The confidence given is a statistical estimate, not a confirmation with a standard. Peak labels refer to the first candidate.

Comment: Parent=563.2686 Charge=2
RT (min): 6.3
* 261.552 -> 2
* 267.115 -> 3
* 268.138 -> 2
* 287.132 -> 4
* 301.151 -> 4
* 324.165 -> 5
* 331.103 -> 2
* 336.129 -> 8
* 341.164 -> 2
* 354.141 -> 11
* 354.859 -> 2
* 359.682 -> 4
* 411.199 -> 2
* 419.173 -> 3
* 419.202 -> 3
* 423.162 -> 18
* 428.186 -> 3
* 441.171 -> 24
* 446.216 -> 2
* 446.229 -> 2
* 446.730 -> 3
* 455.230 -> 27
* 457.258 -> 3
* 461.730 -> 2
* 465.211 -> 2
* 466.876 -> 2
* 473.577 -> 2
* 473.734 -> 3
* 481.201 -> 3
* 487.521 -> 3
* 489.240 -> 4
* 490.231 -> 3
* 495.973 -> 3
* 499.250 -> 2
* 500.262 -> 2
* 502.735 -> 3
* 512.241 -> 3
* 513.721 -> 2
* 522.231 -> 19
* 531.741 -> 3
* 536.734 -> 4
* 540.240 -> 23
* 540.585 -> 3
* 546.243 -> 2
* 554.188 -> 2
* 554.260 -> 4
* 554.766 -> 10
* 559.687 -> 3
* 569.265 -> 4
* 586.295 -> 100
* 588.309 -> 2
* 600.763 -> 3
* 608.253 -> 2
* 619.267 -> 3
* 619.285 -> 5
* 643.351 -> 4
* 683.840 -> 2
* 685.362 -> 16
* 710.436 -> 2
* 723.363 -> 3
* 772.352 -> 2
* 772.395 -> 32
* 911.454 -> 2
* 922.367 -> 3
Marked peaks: y2-NH3 at 287.13, internal HSV at 324.17, b3-H2O at 336.13, b3 at 354.14, b4-H2O at 423.16, b4 at 441.17, y8-H2O^2+ at 446.23, y8-H2O^2+ isotope at 446.73, y8^2+ at 455.23, y4 at 489.24, b5-H2O at 522.23, b5 at 540.24, p-H2O^2+ at 554.26, y5-NH3 at 569.27, y5 at 586.30, b6-H2O at 619.29, y6 at 685.36, y7 at 772.40
ID: SEHSVPGQRE
P(correct): 99%
Formula: C45H72N16O18 | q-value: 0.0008 | Protein match: Vicilin-like (LOC101510695, A0A1S2Y087) | Position in protein: 65-74 | Protein's organism: Cicer arietinum | Peptide ends: one end was not made by the enzyme

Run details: Instrument = timsTOF Pro.